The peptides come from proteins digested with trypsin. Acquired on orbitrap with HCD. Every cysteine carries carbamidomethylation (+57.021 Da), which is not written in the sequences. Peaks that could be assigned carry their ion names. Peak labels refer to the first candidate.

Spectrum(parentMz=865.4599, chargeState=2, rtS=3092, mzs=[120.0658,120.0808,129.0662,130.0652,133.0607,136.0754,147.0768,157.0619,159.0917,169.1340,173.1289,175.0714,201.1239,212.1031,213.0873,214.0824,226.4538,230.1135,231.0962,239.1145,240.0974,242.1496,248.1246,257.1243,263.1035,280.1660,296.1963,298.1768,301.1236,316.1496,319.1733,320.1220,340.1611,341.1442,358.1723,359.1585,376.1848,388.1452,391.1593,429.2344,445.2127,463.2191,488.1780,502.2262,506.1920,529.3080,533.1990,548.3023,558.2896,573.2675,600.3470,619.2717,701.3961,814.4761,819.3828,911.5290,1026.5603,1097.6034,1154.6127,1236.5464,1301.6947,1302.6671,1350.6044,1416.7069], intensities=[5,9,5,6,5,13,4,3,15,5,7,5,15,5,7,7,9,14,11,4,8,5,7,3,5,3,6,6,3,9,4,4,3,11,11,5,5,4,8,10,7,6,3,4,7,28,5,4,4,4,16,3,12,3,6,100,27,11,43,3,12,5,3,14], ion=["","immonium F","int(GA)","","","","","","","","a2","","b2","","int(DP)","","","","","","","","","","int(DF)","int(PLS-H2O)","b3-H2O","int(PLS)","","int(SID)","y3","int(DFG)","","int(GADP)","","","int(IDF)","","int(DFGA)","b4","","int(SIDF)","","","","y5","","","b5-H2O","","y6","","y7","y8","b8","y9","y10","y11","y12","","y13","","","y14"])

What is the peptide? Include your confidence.
- LSIDFGADPLTAPLSGR, almost certain, 99%

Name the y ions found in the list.
y3, y5, y6, y7, y8, y9, y10, y11, y12, y13 and y14.

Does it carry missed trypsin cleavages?
Count: 0.

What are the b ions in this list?
b2, b4 and b8.